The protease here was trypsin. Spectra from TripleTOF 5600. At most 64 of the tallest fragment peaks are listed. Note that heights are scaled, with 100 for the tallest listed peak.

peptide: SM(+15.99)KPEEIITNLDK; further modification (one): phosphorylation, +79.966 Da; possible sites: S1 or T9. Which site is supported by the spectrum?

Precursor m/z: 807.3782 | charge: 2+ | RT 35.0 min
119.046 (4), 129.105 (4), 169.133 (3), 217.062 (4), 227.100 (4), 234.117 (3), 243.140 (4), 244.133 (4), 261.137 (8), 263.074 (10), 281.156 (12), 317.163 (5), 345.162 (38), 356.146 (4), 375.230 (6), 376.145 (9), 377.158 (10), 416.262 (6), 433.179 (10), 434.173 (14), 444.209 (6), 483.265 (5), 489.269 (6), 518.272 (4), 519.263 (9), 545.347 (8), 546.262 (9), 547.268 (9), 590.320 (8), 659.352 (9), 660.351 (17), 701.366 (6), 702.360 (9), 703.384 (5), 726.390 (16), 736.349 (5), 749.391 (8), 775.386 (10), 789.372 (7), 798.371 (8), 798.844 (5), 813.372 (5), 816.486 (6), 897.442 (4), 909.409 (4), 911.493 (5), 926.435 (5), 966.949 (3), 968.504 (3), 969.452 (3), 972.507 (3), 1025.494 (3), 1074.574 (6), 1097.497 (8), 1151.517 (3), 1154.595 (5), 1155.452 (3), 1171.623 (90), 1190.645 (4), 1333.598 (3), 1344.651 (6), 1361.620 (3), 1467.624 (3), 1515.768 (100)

Looking at y5 at 590.320, y7 at 816.486 and y10 at 1171.623, the match is with S1, not with T9. Assigned site S1: S(+79.97)M(+15.99)KPEEIITNLDK.

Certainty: 0.99
Interpreted peaks:
y10: 1171.623
b3-H3PO4: 345.162
p-CH4SO^2+: 775.386
y5: 590.320
p-H2O^2+: 798.371
int TNLD: 444.209
y4: 489.269
y3: 375.230
y7: 816.486
y9: 1074.574
y10-NH3: 1154.595
b7-H3PO4: 813.372
y2-H2O: 244.133
int PEE: 356.146
b2-H3PO4: 217.062
b12: 1467.624